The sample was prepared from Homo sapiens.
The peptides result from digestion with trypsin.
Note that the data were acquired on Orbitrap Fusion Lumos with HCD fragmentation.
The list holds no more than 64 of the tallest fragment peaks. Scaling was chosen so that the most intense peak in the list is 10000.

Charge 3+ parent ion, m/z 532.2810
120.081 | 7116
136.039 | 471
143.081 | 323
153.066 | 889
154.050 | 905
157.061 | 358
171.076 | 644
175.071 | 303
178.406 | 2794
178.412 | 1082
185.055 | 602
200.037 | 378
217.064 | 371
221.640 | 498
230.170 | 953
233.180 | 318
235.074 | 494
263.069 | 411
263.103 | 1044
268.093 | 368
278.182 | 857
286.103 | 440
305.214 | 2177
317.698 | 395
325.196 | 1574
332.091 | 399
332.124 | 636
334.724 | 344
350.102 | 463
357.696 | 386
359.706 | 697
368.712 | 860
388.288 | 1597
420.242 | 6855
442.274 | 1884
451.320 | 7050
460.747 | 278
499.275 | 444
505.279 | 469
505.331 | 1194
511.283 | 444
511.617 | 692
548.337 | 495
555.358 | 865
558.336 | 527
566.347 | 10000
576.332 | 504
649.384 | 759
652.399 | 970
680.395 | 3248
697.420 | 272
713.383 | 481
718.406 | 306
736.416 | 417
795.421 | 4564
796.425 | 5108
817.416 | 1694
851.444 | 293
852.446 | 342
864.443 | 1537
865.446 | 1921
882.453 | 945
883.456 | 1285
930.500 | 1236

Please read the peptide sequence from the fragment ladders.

For the precursor at m/z 532.2810 in charge state 3+, the neutral mass is 1593.821 Da.

From a start of water plus a proton (19.018), the y ions read from the C-terminal end:
y1 451.320: +432.302 = K(+304.21)
y2 566.347: +115.027 = D
y3 713.383: +147.036 = M(+15.99)
Going from the last y ion to the whole peptide (MH+): 881.45 = a gap that this step does not resolve

b ladder from the N-terminus, baseline proton = 1.007:
b1 420.242: +419.235 = D with the terminal +304.21
b3 680.395: +260.153 = a gap that fits F + L/I (order open)
b4 795.421: +115.026 = D
b5 882.453: +87.032 = S
Whole peptide (MH+, less water) minus the last b ion: 694.36 = a gap that this step does not resolve

That gives [TMTpro]-D[gap 260.153]DSM[Oxidation]DK[TMTpro]; these steps do not settle the rest.

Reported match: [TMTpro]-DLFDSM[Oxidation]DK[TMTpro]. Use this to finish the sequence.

The gap of 260.153 is LF, calculated 260.152.
Whole peptide: calculated 1593.821 Da, measured 1593.821.

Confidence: confident
Marked peaks:
120.081,imm F
217.064,int. SM[Oxidation]-H2O
235.074,int. SM[Oxidation]
263.069,int. M[Oxidation]D
263.103,int. FD
305.214,tag ion
332.091,int. DSM[Oxidation]-H2O
350.102,int. DSM[Oxidation]
420.242,b(1)
451.320,y(1)
505.331,a(2)
548.337,y(2)-H2O
566.347,y(2)
649.384,y(3)-CH4SO
652.399,a(3)
680.395,b(3)
713.383,y(3)
736.416,y(4)-CH4SO
795.421,b(4)
851.444,y(5)-CH4SO
864.443,b(5)-H2O
882.453,b(5)